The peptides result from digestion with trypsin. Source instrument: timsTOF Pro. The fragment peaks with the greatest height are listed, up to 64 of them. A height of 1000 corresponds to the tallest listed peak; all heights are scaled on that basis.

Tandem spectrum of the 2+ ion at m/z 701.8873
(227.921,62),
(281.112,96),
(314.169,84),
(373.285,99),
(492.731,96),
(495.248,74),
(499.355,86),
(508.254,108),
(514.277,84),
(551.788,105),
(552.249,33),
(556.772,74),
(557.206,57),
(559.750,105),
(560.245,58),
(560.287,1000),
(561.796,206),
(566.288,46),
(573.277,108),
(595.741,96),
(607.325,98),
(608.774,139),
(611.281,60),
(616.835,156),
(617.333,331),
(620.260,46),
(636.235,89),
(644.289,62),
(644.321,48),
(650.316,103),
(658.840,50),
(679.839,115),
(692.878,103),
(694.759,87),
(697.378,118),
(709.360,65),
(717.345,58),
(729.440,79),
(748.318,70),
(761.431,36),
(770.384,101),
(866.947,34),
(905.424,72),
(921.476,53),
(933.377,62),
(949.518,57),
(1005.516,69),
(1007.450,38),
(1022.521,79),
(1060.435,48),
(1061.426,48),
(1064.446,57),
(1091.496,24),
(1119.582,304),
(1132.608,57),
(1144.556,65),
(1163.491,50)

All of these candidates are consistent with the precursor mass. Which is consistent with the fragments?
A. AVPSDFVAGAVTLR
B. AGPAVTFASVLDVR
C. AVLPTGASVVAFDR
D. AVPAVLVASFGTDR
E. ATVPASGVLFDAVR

Final answer: C, AVLPTGASVVAFDR.

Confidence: 99%
Assignments: 560.287 y11(2+) | 1119.582 y11 | 616.835 y12(2+) | 697.378 b8 | 508.254 y4 | 551.788 y11-NH3(2+) | 692.878 prec-H2O(2+) | 607.325 y5 | 1022.521 y10 | 1005.516 y10-NH3 | 921.476 y9